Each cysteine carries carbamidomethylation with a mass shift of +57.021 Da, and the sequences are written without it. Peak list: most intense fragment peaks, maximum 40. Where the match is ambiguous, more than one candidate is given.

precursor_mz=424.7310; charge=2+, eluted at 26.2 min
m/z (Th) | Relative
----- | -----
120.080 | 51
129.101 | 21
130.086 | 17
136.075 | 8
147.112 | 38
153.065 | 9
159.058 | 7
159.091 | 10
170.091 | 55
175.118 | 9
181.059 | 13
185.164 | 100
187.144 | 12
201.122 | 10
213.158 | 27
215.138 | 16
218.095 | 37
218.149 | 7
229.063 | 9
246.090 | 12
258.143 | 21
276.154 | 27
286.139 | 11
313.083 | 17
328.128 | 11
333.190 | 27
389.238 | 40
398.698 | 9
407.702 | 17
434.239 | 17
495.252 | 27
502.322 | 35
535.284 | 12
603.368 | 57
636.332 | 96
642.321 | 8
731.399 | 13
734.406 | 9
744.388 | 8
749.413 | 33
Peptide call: NMTILEK
Estimated probability: 0.99
PTMs: none
Chemical formula: C36H65N9O12S
Precursor mass error: +0.1 ppm
Matched intensity: 33%
Cleavages seen: 6 of 6
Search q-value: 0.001
Protein match: Ribosome-binding protein 1 (tcc-1, Q9GRZ9)
Species: Caenorhabditis elegans
Order not fixed by the main ion series: none
Fragment assignments: 129.101 -> y1-H2O, 130.086 -> y1-NH3, 147.112 -> y1, 218.095 -> a2, 229.063 -> b2-NH3, 246.090 -> b2, 258.143 -> y2-H2O, 276.154 -> y2, 389.238 -> y3, 502.322 -> y4, 603.368 -> y5, 734.406 -> y6

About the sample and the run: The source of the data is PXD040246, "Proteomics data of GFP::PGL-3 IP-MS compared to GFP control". Sample origin: Caenorhabditis elegans. Sample details: material: embryos; treatment: heat stress (26 °C); extract: GFP-Trap immunoprecipitation. Digestion protease: trypsin. Fragment spectra were generated by HCD and measured on Orbitrap Exploris 480.